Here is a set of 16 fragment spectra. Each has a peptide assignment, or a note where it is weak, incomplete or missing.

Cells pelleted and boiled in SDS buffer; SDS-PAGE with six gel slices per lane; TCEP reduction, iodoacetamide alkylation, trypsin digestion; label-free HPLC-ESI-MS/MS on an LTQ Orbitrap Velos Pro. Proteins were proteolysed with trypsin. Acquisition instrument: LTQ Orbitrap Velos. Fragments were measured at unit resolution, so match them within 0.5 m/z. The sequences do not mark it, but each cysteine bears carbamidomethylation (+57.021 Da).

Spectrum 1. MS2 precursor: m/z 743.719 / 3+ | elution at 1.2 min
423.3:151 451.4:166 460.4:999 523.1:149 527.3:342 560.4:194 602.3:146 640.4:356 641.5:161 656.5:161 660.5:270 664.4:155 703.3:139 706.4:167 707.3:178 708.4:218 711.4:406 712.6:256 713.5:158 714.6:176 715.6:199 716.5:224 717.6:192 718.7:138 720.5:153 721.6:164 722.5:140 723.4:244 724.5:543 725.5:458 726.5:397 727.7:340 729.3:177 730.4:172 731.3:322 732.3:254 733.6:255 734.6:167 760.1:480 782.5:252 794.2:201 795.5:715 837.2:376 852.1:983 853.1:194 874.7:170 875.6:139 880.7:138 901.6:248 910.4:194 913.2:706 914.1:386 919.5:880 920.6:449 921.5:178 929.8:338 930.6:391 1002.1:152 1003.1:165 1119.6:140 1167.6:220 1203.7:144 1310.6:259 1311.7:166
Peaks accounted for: 919.5 -> y8, 460.4 -> y8^2, 1119.6 -> y10 +GE(+14.02), 560.4 -> y10^2, 660.5 -> y12^2 +SI, 724.5 -> y13^2 +Q, 760.1 -> y14^2 +A, 795.5 -> y15^2 +A, 852.1 -> y16^2 +I, 901.6 -> y17^2 +V, 929.8 -> y18^2 +G, 527.3 -> b6, 640.4 -> b7 +I, 711.4 -> b8 +A, 782.5 -> b9 +A, 910.4 -> b10 +Q, 1167.6 -> b13 +SIG, 1310.6 -> b14 +E(+14.02), 641.5 -> b7 isotope, 920.6 -> y8 isotope, 1311.7 -> b14 isotope
Match: GEAIGVIAAQSIGE(+14.02)P(+15.99)GTQLTMR [50%]; or GEAIGVIAAQSIGE(+14.02)PGTQLTM(+15.99)R [35%]
Positional isomers that this scan does not fully resolve.

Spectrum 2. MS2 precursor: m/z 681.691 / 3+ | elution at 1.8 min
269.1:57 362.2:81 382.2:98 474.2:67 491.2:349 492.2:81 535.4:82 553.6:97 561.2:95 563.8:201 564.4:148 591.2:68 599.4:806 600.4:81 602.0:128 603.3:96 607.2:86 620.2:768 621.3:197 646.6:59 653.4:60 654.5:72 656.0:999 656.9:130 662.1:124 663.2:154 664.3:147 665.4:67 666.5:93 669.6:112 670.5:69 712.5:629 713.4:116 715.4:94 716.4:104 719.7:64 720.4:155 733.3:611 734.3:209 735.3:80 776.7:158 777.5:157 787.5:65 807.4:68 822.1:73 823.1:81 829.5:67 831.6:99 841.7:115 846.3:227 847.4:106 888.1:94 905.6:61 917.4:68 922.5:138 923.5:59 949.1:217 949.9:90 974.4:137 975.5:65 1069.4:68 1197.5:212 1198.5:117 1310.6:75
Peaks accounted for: 362.2 -> y3 +QSK, 491.2 -> y4 +E, 620.2 -> y5 +E, 733.3 -> y6 +L, 846.3 -> y7 +L, 917.4 -> y8 +A, 974.4 -> y9 +G, 561.2 -> y10^2 +F, 831.6 -> y15^2, 888.1 -> y16^2 +L, 269.1 -> b2 +(+26.02)-LE, 382.2 -> b3 +L, 607.2 -> b5 +PQ, 720.4 -> b6 +L, 807.4 -> b7 +S, 922.5 -> b8 +D, 1069.4 -> b9 +F, 535.4 -> b9^2, 563.8 -> b10^2 +G, 1197.5 -> b11 +A, 599.4 -> b11^2, 1310.6 -> b12 +L, 656.0 -> b12^2, 712.5 -> b13^2 +L, 841.7 -> b15^2 +EE, 905.6 -> b16^2 +Q, 949.1 -> b17^2 +S, 474.2 -> y4-NH3, 715.4 -> y6-H2O, 829.5 -> y7-NH3, 653.4 -> y12-H2O^2, 492.2 -> y4 isotope, 621.3 -> y5 isotope, 734.3 -> y6 isotope, 847.4 -> y7 isotope, 923.5 -> b8 isotope, 975.5 -> y9 isotope, 1198.5 -> b11 isotope
Match: (+26.02)-LELPQLSDFGALLEEQSK [80%]

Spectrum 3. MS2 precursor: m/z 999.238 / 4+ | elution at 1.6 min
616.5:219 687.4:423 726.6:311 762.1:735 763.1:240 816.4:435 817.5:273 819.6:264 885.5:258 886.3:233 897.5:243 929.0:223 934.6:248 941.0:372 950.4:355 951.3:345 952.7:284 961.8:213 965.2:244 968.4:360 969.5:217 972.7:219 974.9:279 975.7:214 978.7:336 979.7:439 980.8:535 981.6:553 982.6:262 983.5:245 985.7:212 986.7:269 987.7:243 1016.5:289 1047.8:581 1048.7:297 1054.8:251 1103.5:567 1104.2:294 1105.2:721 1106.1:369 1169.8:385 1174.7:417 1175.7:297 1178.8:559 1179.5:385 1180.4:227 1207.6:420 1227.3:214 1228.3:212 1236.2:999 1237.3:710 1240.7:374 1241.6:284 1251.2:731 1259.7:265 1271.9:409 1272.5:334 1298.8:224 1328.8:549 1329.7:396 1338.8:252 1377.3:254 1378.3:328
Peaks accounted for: 616.5 -> y5, 687.4 -> y6 +A, 816.4 -> y7 +E, 1240.7 -> y11, 897.5 -> y16^2, 1047.8 -> y19^2 +GDQ, 1105.2 -> y20^2 +D, 1178.8 -> y21^2 +F, 1236.2 -> y22^2 +D, 1271.9 -> y23^2 +A, 1328.8 -> y24^2 +N, 1174.7 -> b11, 726.6 -> b13^2 +YN, 762.1 -> b14^2 +A, 819.6 -> b15^2 +D, 1377.3 -> b25^2, 817.5 -> y7 isotope, 1175.7 -> b11 isotope, 1241.6 -> y11 isotope
Match: AIQLHPLVCAAYNADFDGDQM(+15.99)AVHVPLTLEAQLEAR isolated at M+1 [25%]; or AIQLHPLVCAAYNADFDGDQ(+0.98)M(+15.99)AVHVPLTLEAQLEAR [20%]; or AIQ(+0.98)LHPLVCAAYNADFDGDQM(+15.99)AVHVPLTLEAQLEAR [20%]; or AIQLHPLVCAAYN(+0.98)ADFDGDQM(+15.99)AVHVPLTLEAQLEAR [10%]

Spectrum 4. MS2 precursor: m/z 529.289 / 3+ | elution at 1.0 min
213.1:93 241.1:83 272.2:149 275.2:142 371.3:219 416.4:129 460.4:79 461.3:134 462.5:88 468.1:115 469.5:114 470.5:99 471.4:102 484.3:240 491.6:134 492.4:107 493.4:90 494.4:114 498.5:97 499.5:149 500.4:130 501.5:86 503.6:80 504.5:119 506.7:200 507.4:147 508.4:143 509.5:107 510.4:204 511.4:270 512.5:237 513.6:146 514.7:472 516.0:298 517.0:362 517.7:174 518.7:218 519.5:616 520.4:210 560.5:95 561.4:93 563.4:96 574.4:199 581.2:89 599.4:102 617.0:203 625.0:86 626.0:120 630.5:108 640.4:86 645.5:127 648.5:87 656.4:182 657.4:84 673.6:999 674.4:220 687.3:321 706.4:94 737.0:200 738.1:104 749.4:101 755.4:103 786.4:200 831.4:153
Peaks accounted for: 275.2 -> y2 +KK, 461.3 -> y4 +AD, 574.4 -> y5 +I, 645.5 -> y6 +A, 831.4 -> y8 +GE, 416.4 -> y8^2, 494.4 -> y10^2 +GV, 617.0 -> y12^2 +NM, 673.6 -> y13^2 +L, 241.1 -> b2 +(+26.02)-IT, 755.4 -> b7, 471.4 -> b9^2 +GE, 563.4 -> b11^2 +AI, 213.1 -> a2, 656.4 -> b6 or b13^2
Match: (+26.02)-ITLNMGVGEAIADKK [75%]

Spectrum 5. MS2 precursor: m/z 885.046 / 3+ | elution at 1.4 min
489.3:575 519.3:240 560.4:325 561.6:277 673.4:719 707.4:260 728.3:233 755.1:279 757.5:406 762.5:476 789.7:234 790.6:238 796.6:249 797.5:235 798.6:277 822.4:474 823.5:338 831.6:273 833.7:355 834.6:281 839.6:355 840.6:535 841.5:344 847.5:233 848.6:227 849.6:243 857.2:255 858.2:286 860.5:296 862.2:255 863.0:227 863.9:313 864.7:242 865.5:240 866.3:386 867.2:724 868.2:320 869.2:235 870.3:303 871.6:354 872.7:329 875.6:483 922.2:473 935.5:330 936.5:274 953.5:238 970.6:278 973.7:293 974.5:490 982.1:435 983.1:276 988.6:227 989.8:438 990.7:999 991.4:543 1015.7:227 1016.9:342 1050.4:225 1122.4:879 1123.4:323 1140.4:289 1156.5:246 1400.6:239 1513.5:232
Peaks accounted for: 519.3 -> y4, 762.5 -> y6 +NE, 922.2 -> y7 +C, 1140.4 -> y8 +W(+31.99), 840.6 -> y13^2, 1156.5 -> y19^2, 673.4 -> b6, 974.5 -> b9 +P(+15.99)GM, 1400.6 -> b13, 757.5 -> b14^2 +I, 866.3 -> b15^2 +W(+31.99), 831.6 -> y13-H2O^2
Match: DILSDEP(+15.99)GMSPLEIW(+31.99)CNESQER [30%]; or DILSDEPGM(+15.99)SPLEIW(+31.99)CNESQER [5%]
Positional isomers that this scan does not fully resolve.

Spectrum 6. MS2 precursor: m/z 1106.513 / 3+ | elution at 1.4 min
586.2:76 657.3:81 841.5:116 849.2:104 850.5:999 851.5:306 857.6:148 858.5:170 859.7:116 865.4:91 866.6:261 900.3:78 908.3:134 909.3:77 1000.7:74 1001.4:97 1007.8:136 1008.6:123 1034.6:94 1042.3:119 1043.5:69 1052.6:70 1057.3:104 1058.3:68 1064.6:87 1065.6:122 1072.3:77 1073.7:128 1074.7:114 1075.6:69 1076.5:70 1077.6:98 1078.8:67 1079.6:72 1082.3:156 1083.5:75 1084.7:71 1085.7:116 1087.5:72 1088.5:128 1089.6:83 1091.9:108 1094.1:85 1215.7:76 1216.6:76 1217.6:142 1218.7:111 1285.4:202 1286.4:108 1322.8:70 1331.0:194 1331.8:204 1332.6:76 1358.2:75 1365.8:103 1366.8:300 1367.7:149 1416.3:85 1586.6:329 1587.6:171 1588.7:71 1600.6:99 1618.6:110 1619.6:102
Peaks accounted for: 908.3 -> y8, 1217.6 -> y11 +PVI, 850.5 -> y15^2, 1073.7 -> y18^2 +NW(+31.99)D, 1331.0 -> y24^2, 1366.8 -> y25^2 +A, 1416.3 -> y26^2 +V, 1087.5 -> y30^3, 586.2 -> b6, 657.3 -> b7 +A, 900.3 -> b10 +GGE, 1001.4 -> b11 +T, 1285.4 -> b14 +VAN, 1618.6 -> b16 +W(+31.99)D, 858.5 -> b17^2 +P, 1082.3 -> b12-H2O, 1600.6 -> b16-H2O, 849.2 -> b17-H2O^2, 1072.3 -> a12, 909.3 -> y8 isotope, 1083.5 -> b12-H2O isotope, 1218.7 -> y11 isotope, 1286.4 -> b14 isotope, 1619.6 -> b16 isotope
Match: GDGEQVAGGETVANW(+31.99)DPHTM(+15.99)PVITEVSGFIR [25%]; or GDGEQVAGGETVANW(+31.99)DP(+15.99)HTMPVITEVSGFIR [5%]; or GDGEQVAGGETVANW(+31.99)DPH(+15.99)TMPVITEVSGFIR [5%]
Positional isomers that this scan does not fully resolve.

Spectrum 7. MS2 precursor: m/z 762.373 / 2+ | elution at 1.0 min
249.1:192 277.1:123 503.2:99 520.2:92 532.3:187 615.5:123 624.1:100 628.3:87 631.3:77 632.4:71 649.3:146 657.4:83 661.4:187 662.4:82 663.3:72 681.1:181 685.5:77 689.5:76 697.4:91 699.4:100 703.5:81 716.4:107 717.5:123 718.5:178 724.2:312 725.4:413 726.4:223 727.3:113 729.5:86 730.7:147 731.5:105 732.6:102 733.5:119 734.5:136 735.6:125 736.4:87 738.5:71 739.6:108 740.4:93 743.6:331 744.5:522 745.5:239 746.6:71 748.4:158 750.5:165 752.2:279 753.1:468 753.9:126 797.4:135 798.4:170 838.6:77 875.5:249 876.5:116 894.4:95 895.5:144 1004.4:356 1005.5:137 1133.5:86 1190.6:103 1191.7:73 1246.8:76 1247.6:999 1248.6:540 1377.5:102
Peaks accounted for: 532.3 -> y4, 661.4 -> y5 +E, 875.5 -> y7 +LT, 1004.4 -> y8 +E, 1133.5 -> y9 +E, 1190.6 -> y10 +G, 1247.6 -> y11 +G, 681.1 -> y12^2 +L, 277.1 -> b2 +YL, 520.2 -> b5 +GGE, 649.3 -> b6 +E, 1377.5 -> b12, 631.3 -> b6-H2O, 249.1 -> a2, 503.2 -> y8^2 or b5-NH3, 753.1 -> parent-H2O^2, 662.4 -> y5 isotope, 876.5 -> y7 isotope, 1005.5 -> y8 isotope, 1191.7 -> y10 isotope, 1248.6 -> y11 isotope
Match: YLGGEELTEEE(+14.02)IK [40%]; or YLGGEELTEE(+14.02)EIK [40%]
Positional isomers that this scan does not fully resolve.

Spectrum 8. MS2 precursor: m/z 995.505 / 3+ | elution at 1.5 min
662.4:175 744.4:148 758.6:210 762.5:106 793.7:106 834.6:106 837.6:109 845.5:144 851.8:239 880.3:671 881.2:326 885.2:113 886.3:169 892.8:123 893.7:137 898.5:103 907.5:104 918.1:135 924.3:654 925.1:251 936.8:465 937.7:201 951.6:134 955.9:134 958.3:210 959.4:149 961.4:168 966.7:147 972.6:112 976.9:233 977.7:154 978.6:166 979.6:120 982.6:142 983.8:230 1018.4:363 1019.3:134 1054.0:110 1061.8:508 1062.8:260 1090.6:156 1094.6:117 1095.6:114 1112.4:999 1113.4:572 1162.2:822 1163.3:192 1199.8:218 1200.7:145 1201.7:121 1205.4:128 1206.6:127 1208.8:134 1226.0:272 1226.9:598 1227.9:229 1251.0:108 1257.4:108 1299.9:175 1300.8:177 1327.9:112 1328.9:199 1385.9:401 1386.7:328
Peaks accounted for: 837.6 -> y7, 966.7 -> y8 +E, 1094.6 -> y9 +Q, 758.6 -> y13^2, 851.8 -> y15^2 +GE, 880.3 -> y16^2 +G, 936.8 -> y17^2 +I, 1018.4 -> y18^2 +Y, 1061.8 -> y19^2 +S, 1112.4 -> y20^2 +T, 1226.0 -> y22^2 +EV, 1299.9 -> y23^2 +F, 1385.9 -> y25^2 +N(+0.98)G, 924.3 -> y25^3, 744.4 -> b7-H2O, 762.5 -> b7 or b21^3
Match: LTN(+0.98)GFEVTSYIGGEGHNLQEHSVILIR [45%]; or LTNGFEVTSYIGGEGHNLQ(+0.98)EHSVILIR [35%]; or LTNGFEVTSYIGGEGHN(+0.98)LQEHSVILIR [10%]
Positional isomers that this scan does not fully resolve.

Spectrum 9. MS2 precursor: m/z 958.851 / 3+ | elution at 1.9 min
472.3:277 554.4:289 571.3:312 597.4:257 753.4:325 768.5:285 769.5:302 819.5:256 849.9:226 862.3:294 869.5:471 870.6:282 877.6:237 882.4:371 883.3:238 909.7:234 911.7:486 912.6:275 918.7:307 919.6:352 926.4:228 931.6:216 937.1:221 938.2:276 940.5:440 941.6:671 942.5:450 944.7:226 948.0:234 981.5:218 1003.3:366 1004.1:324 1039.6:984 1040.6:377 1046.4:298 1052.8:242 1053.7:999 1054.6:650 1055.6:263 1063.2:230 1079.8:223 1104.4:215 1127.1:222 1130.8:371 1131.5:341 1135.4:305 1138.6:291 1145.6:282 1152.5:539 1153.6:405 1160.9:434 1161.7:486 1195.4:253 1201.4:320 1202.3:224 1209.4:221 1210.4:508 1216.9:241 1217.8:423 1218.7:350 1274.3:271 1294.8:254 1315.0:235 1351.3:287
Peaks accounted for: 571.3 -> y5, 819.5 -> y7 +M(+15.99)T, 918.7 -> y8 +V, 1195.4 -> y11 +M(+31.99)GG, 1003.3 -> y19^2, 1160.9 -> y22^2 +DVT, 1217.8 -> y23^2 +L, 1274.3 -> y24^2 +L, 554.4 -> b5, 768.5 -> b7 +DV, 869.5 -> b8 +T, 1079.8 -> b10 +PL, 1152.5 -> b22^2, 1201.4 -> b23^2 +P, 941.6 -> b18-H2O^2, 870.6 -> b8 isotope
Match: DVLLLDVTPLSLGIETM(+31.99)GGVM(+15.99)TPLITK [35%]

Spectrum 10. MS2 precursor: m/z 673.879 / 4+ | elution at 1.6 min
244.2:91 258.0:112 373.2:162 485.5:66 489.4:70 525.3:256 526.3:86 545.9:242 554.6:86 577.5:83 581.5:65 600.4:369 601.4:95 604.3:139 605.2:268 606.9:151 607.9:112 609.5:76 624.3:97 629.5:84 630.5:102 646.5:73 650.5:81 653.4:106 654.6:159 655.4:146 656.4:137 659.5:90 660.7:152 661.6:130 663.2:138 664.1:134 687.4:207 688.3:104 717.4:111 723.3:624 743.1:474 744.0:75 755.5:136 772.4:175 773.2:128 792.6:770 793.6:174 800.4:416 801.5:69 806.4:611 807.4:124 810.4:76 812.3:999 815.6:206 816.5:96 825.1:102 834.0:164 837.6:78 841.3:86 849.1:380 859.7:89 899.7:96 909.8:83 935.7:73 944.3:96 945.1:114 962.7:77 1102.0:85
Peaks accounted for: 244.2 -> y2 +PK, 653.4 -> y6, 743.1 -> y13^2, 792.6 -> y14^2 +V, 849.1 -> y15^2 +L, 899.7 -> y16^2 +T, 600.4 -> y16^3, 723.3 -> y20^3, 812.3 -> y23^3 +PGI, 258.0 -> b3 +TGV, 525.3 -> b6 +PGI, 962.7 -> b19^2, 604.3 -> b13^2 or b7-H2O, 526.3 -> b6 isotope
Match: TGVPGIPANSTLVFDVELLDIKPAPK isolated at M+1 [90%]
Theoretical neutral mass: 2690.4895 Da | Share of listed intensity explained: 41%

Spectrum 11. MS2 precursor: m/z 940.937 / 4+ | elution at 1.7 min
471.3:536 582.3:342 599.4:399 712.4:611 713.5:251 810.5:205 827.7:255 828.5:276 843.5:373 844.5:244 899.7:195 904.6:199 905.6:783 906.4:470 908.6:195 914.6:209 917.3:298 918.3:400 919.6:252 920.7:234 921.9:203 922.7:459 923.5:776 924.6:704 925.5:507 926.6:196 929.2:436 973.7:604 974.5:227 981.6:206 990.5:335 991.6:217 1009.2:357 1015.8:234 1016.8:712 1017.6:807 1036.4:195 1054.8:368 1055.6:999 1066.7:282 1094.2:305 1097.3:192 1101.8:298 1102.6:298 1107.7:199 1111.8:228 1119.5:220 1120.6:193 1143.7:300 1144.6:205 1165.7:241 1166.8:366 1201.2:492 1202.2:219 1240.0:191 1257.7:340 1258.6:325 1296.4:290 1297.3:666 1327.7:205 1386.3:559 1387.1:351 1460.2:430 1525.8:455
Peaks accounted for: 471.3 -> y5, 599.4 -> y6 +Q, 712.4 -> y7 +I, 843.5 -> y8 +M, 990.5 -> y9 +F, 1119.5 -> y10 +E, 922.7 -> b17^2, 1094.2 -> b20^2 +DNN, 1143.7 -> b21^2 +V, 1201.2 -> b22^2 +D, 1257.7 -> b23^2 +I, 1386.3 -> b25^2 +QE, 1102.6 -> y10-NH3, 713.5 -> y7 isotope, 844.5 -> y8 isotope, 991.6 -> y9 isotope, 1120.6 -> y10 isotope
Match: YSMPVPMMNIIN(+0.98)GGEHADNNVDIQEFMIQPVGAK [30%]; or YSMPVPMMN(+0.98)IINGGEHADNNVDIQEFMIQPVGAK [25%]; or YSMPVPMMNIINGGEHADNN(+0.98)VDIQEFMIQPVGAK [20%]; or YSMPVPMMNIINGGEHADN(+0.98)NVDIQEFMIQPVGAK [10%]
Positional isomers that this scan does not fully resolve.

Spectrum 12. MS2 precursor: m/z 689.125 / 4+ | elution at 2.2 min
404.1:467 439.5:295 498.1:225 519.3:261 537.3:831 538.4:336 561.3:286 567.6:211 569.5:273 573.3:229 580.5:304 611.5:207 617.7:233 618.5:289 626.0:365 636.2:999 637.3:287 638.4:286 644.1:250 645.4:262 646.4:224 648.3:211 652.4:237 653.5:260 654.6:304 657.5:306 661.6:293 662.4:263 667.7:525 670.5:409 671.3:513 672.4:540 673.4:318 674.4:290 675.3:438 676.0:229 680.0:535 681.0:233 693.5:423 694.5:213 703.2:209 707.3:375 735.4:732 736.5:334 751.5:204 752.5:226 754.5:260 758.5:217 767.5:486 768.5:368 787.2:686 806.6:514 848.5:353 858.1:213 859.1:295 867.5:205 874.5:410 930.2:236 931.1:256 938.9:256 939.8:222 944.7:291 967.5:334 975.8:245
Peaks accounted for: 537.3 -> y4, 636.2 -> y5 +V, 735.4 -> y6 +V, 848.5 -> y7 +L, 767.5 -> y14^2, 874.5 -> y16^2 +DV, 580.5 -> b6, 693.5 -> b7 +I, 806.6 -> b8 +I, 439.5 -> b9^2 +A, 561.3 -> b11^2 +ED, 675.3 -> b13^2 +VE, 867.5 -> b17^2, 944.7 -> b19-H2O^2, 538.4 -> y4 isotope, 637.3 -> y5 isotope, 694.5 -> b7 isotope, 736.5 -> y6 isotope
Match: AGKPLLIIAEDVEGE(+14.02)ALATLVVNTM(+15.99)R [65%]; or AGKPLLIIAEDVE(+14.02)GEALATLVVNTM(+15.99)R [15%]
Positional isomers that this scan does not fully resolve.

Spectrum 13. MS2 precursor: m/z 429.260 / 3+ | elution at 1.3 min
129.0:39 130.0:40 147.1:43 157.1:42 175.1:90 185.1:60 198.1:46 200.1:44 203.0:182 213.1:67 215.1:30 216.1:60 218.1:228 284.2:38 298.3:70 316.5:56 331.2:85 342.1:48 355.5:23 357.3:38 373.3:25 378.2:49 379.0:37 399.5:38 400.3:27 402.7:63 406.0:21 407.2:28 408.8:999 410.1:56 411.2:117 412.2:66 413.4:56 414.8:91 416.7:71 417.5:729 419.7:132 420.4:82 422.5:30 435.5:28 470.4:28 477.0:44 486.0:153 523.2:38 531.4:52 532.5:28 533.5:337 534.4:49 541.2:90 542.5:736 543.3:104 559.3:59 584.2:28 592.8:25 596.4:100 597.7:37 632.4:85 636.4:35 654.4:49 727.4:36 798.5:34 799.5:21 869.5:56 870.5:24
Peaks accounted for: 147.1 -> y1 +K, 218.1 -> y2 +A, 331.2 -> y3 +L, 531.4 -> y5 +TV, 632.4 -> y6 +T, 373.3 -> y7^2 +I, 408.8 -> y8^2 +A, 486.0 -> y10^2 +T(-18.01)A, 542.5 -> y11^2 +L, 592.8 -> y12^2 +T, 203.0 -> b2 +TT, 541.2 -> b6, 654.4 -> b7 +I, 378.2 -> b8^2 +T, 130.0 -> y1-NH3, 533.5 -> y11-H2O^2, 523.2 -> b6-H2O, 419.7 -> b9-H2O^2, 175.1 -> a2
Match: TTLT(-18.01)AAITTVLAK [35%]; or TTLTAAIT(-18.01)TVLAK [20%]
Positional isomers that this scan does not fully resolve.

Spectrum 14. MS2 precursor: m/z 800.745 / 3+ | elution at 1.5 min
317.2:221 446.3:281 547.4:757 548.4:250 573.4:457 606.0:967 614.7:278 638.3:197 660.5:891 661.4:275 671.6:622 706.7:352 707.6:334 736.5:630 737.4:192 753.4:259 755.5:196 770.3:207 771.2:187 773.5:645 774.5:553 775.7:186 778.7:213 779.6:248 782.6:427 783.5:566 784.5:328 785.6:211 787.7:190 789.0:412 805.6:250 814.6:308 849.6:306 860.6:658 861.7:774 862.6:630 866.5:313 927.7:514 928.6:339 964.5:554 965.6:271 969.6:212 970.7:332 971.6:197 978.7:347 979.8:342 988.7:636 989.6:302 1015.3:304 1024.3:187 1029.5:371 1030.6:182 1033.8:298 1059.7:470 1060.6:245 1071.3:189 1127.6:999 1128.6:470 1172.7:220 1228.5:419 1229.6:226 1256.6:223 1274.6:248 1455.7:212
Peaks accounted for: 317.2 -> y3 +GLK, 446.3 -> y4 +E, 547.4 -> y5 +T, 660.5 -> y6 +I, 773.5 -> y7 +I, 860.6 -> y8 +S, 988.7 -> y9 +Q, 1059.7 -> y10 +A, 1172.7 -> y11 +L, 1015.3 -> y21^2, 614.7 -> b14^2, 671.6 -> b15^2 +L, 706.7 -> b16^2 +A, 814.6 -> b18^2 +QS, 927.7 -> b20^2 +II, 1071.3 -> b23^2 +TEG, 1127.6 -> b24^2 +L, 755.5 -> y7-H2O, 606.0 -> b14-H2O^2, 805.6 -> b18-H2O^2, 1033.8 -> b22-H2O^2, 548.4 -> y5 isotope, 661.4 -> y6 isotope, 989.6 -> y9 isotope, 1060.6 -> y10 isotope
Match: ANDAAGD(-18.01)GTTTATVLAQSIITEGLK [10%]; or AND(-18.01)AAGDGTTTATVLAQSIITEGLK [5%]; or ANDAAGDGT(-18.01)TTATVLAQSIITEGLK [5%]; or ANDAAGDGTTTAT(-18.01)VLAQSIITEGLK [5%]
Positional isomers that this scan does not fully resolve.

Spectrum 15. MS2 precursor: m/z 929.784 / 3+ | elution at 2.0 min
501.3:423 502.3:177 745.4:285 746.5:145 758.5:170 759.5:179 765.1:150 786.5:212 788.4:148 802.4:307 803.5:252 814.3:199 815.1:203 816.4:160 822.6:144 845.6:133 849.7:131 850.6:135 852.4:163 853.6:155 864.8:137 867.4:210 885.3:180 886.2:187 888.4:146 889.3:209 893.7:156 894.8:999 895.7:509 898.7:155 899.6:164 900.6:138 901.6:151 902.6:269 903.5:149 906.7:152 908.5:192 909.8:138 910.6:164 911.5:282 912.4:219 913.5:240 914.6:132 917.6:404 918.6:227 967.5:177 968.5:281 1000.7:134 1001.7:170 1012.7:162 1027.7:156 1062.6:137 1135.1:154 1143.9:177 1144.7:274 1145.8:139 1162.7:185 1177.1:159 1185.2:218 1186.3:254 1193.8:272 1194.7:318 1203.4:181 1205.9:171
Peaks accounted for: 501.3 -> y4, 745.4 -> y6 +PM(+15.99), 802.4 -> y7 +G, 917.6 -> y8 +D, 1143.9 -> y23^2, 765.1 -> b15^2, 746.5 -> y6 isotope, 918.6 -> y8 isotope
Match: (+42.01)-NMITGAAQMDGAILVVAATDGPM(+15.99)PQTR [25%]; or (+42.01)-NMITGAAQMDGAILVVAATDGP(+15.99)MPQTR [5%]
Positional isomers that this scan does not fully resolve.

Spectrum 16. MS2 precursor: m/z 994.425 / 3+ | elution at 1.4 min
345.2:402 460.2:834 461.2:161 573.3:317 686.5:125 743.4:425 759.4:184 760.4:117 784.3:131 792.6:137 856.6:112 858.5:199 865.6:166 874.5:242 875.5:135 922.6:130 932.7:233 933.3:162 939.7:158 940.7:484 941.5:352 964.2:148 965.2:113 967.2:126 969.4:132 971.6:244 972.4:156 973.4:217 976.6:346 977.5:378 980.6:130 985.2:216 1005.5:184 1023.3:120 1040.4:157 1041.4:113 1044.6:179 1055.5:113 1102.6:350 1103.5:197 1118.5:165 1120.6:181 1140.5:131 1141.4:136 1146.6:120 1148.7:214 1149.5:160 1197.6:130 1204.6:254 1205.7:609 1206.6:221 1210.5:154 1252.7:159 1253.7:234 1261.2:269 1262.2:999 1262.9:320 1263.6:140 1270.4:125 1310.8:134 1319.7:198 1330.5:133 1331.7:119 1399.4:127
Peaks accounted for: 345.2 -> y3 +PTK, 460.2 -> y4 +D, 573.3 -> y5 +L, 686.5 -> y6 +I, 743.4 -> y7 +G, 874.5 -> y8 +M, 1102.6 -> y10 +ID, 784.3 -> y14^2, 964.2 -> y17^2 +TEE, 1055.5 -> b11, 940.7 -> b18^2, 1148.7 -> b22^2, 461.2 -> y4 isotope, 875.5 -> y8 isotope, 1103.5 -> y10 isotope
Match: AGDGN(+0.98)YGYNAATEEYGNMIDMGILDPTK [55%]; or AGDGNYGYN(+0.98)AATEEYGNMIDMGILDPTK [30%]